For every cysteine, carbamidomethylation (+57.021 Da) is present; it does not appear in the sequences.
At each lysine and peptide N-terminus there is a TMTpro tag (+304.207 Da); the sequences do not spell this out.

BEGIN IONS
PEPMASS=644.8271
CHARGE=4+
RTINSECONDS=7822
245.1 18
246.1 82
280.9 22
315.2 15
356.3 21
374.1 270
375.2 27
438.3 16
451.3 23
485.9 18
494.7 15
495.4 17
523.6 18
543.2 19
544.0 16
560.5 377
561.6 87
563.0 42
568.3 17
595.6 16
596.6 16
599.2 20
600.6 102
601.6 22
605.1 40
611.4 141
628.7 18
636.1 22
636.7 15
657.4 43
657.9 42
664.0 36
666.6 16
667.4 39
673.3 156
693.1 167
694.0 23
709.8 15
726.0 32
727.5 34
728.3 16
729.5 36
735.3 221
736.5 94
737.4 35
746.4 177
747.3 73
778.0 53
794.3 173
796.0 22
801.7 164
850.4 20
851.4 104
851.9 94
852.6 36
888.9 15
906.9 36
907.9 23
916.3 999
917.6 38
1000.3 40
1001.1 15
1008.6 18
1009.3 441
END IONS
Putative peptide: FGDILHVINASDDEWWQAR - 99%
Modifications: only the fixed ones
Formula: C111[13C]7H171N29[15N]2O34
Backbone bonds with an ion: 9 of 18
Species: Mus musculus
Order not fixed by the main ion series: F1-I8, S11-D12, A18-R19
Peak identities: 246.1 y2 | 374.1 y3 | 375.2 y3 iso1 | 560.5 y4 | 561.6 y4 iso1 | 600.6 b8^2 | 657.4 b9^2 | 693.1 b10^2 | 727.5 b11-H2O^2 | 746.4 y5 | 747.3 y5 iso1 | 794.3 b12^2 | 851.4 b13^2 | 916.3 b14^2 | 1009.3 b15^2

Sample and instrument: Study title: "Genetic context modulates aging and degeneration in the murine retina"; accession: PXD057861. Species sampled: Mus musculus. Sample details: material: retina; mixed conditions: nine mouse strains at 4, 12 and 18 months, both sexes, plus pooled carrier channel. Enzyme used for proteolysis: trypsin. MS/MS on Orbitrap Eclipse, fragmentation by CID. Fragment tolerance: 0.5 m/z.